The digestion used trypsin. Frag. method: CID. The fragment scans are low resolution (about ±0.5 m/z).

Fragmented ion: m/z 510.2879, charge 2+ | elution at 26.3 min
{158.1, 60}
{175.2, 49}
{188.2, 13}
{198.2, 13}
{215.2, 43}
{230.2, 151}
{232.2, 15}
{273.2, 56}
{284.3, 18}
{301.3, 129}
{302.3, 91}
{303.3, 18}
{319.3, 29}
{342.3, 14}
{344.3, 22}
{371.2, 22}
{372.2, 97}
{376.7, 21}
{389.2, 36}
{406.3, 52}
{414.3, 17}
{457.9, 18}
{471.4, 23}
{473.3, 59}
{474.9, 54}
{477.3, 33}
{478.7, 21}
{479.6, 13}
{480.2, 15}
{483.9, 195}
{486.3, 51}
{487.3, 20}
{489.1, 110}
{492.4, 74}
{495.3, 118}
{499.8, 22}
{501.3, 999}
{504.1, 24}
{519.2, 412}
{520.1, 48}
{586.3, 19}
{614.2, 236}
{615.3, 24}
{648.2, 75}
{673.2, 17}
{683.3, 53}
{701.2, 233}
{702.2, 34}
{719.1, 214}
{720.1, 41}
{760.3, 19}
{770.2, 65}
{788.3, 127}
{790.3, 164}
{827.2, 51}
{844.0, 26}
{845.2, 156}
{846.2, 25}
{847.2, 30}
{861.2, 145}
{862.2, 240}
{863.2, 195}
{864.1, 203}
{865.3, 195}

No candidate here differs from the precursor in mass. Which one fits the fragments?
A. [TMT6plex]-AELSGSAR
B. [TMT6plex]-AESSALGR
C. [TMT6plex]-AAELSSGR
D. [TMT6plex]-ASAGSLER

C fits best. Looking at matched b and y ions, we get 5 for A, 6 for B, 14 for C and 5 for D.

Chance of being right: 99%
Fragment annotation: 501.3 precursor-H2O^2, 519.2 y_5, 614.2 b_4, 701.2 b_5, 719.1 y_7, 845.2 b_7, 301.3 b_1, 788.3 b_6, 372.2 b_2, 648.2 y_6, 770.2 b_6-H2O, 473.3 a_3, 683.3 b_5-H2O, 827.2 b_7-H2O, 175.2 y_1, 520.1 y_5 13C, 720.1 y_7 13C, 846.2 b_7 13C, 615.3 b_4 13C, 344.3 a_2